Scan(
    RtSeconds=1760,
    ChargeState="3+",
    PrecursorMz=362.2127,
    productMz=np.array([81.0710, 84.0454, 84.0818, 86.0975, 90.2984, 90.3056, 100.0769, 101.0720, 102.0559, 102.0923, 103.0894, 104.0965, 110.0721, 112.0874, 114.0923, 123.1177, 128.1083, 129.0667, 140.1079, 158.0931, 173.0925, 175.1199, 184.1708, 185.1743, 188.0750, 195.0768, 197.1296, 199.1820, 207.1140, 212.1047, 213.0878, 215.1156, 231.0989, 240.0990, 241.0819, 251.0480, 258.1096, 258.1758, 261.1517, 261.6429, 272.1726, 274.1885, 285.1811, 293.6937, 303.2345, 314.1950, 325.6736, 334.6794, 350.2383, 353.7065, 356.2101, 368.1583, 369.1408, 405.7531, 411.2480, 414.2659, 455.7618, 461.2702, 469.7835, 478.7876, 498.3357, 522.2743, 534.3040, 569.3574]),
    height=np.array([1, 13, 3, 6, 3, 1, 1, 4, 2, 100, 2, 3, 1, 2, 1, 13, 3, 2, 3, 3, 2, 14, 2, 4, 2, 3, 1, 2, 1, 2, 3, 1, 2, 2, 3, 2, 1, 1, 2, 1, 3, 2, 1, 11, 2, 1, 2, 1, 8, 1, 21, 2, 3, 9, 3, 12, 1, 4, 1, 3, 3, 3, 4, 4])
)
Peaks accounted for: 175.12 is y1 +R; 258.18 is y3(2+) +K[Propionyl]R; 293.69 is y4(2+) +A; 350.24 is y5(2+) +I; 414.27 is y6(2+) +Q; 478.79 is y7(2+) +E; 258.11 is b2 +QE; 455.76 is b7(2+); 158.09 is y1-17; 314.20 is y2-17; 569.36 is y4-17; 285.18 is y4-17(2+); 405.75 is y6-17(2+); 469.78 is y7-18(2+); 240.10 is b2-18; 241.08 is b2-17; 368.16 is b3-18; 369.14 is b3-17; 101.07 is a1; 356.21 is precursor-18(3+); 84.05 is imm E-18; 86.10 is imm L/I; 102.06 is imm E; 112.09 is imm R-17
Candidate peptides:
* QEQIAK[Propionyl]RR, fairly high
Formula: C45H81N17O14 | Mass error: +1.3 ppm | Bonds covered: 6 of 7 | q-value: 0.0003 | From protein: Small ribosomal subunit protein eS6 (RPS6, P62753) | Location: 225-232 | Taxon: Homo sapiens

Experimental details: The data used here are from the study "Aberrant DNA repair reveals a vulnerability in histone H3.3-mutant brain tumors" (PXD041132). The sample originates from Homo sapiens. Conditions of this sample: strain: U2OS; material: cells (histone gel bands from total extract). Digestion of the proteins employed trypsin. Acquisition details: instrument Q Exactive HF, fragmentation HCD.